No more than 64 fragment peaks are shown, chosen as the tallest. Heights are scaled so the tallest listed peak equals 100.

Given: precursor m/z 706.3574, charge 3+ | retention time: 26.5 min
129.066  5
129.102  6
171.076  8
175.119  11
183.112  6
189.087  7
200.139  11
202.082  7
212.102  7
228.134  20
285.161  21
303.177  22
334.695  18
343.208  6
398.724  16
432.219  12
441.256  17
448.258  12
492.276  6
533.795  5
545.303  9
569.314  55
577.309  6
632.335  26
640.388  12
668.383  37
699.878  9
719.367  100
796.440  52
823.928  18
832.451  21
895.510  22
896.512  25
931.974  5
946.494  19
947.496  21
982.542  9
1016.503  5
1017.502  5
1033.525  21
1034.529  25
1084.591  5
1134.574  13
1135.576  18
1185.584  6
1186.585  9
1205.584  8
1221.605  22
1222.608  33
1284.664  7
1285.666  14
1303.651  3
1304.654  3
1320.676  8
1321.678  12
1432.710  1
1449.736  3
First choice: RQGVQVQVSTSNISSLEGAR with an M+1 precursor
Estimated confidence: high
Modified residues: none | Chemical formula: C86H150N30O32 | Theoretical neutral mass: 2115.1032 Da | Intensity explained: 88% | Backbone bonds with an ion: 15 of 19 | Taxon: Homo sapiens | Measured neutral mass: 2116.050 Da (M+1 peak) | Residues the ladder does not order: R1-V4, G18-A19
Assignments:
129.066	int GA
171.076	int ST-H2O
175.119	y1
189.087	int ST
200.139	int VQ-CO
202.082	int SN
228.134	int VQ
285.161	b5(2+)
303.177	y3
334.695	b6(2+)
398.724	b7(2+)
432.219	y4
441.256	b4
448.258	b8(2+)
545.303	y5
569.314	b5
632.335	y6
640.388	a6
668.383	b6
719.367	y7
796.440	b7
832.451	y8
895.510	b8
896.512	b8 13C
946.494	y9
947.496	y9 13C
982.542	b9
1016.503	y10-NH3
1017.502	y10-NH3 13C
1033.525	y10
1034.529	y10 13C
1134.574	y11
1135.576	y11 13C
1221.605	y12
1222.608	y12 13C
1284.664	b12
1285.666	b12 13C
1303.651	y13-NH3
1304.654	y13-NH3 13C
1320.676	y13
1321.678	y13 13C

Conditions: The sample comes from Homo sapiens. The protease here was trypsin. The fragmentation method was HCD.